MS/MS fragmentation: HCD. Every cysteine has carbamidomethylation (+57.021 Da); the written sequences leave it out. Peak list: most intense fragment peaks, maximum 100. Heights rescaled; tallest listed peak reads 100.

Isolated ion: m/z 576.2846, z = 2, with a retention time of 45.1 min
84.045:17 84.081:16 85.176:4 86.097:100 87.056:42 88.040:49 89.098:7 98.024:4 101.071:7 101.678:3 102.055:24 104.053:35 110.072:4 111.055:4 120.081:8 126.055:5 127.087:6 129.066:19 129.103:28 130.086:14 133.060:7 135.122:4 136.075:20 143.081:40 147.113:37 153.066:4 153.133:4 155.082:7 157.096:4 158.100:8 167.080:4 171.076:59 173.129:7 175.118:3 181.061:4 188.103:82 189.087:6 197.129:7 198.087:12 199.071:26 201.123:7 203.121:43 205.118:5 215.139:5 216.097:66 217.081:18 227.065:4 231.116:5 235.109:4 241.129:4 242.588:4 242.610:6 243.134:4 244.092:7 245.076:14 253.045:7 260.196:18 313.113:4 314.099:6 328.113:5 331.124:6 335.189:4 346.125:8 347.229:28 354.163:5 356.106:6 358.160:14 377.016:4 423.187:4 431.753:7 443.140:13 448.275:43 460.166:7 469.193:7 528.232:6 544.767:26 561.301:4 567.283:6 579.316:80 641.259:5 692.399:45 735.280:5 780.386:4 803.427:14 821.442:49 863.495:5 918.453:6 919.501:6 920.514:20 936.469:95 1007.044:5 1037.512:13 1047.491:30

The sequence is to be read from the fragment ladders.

The precursor at m/z 576.2846, charge 2+, has a neutral mass of 1150.555 Da.

From the C-terminus, the y series, with water plus one proton (19.018) as its origin:
y1 147.113: +128.095 = K
y2 260.196: +113.083 = L/I
y3 347.229: +87.033 = S
y4 448.275: +101.046 = T
y5 579.316: +131.041 = M
y6 692.399: +113.083 = L/I
y7 821.442: +129.043 = E
y8 936.469: +115.027 = D
y9 1037.512: +101.043 = T
From the final y ion to the whole peptide (MH+): 114.05 = N

b series, N-terminal end first, starting from the mass of a proton (1.007):
b2 216.097: +215.090 = a gap consistent with N + T, or Q + S
b3 331.124: +115.027 = D
b4 460.166: +129.042 = E

With a calculated mass of 1150.554 Da, NTDEIMTSLK is the matched peptide. These steps cannot tell L from I.

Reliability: 0.99
Peak assignments: 147.113 y1; 260.196 y2; 347.229 y3; 448.275 y4; 579.316 y5; 692.399 y6; 821.442 y7; 936.469 y8; 1037.512 y9; 216.097 b2; 331.124 b3; 460.166 b4; 129.103 y1-H2O; 130.086 y1-NH3; 561.301 y5-H2O; 803.427 y7-H2O; 918.453 y8-H2O; 198.087 b2-H2O; 199.071 b2-NH3; 313.113 b3-H2O; 314.099 b3-NH3; 443.140 b4-NH3; 87.056 a1; 188.103 a2; 567.283 precursor-H2O^2; 171.076 internal TS-H2O; 173.129 internal SL-CO; 189.087 internal TS; 201.123 internal SL; 215.139 internal EI-CO; 217.081 internal TD; 227.065 internal DE-H2O; 243.134 internal EI; 245.076 internal DE; 328.113 internal TDE-H2O; 346.125 internal TDE; 358.160 internal DEI; 84.045 imm. E-H2O; 84.081 imm. K-NH3; 86.097 imm. L/I; 88.040 imm. D; 102.055 imm. E; 104.053 imm. M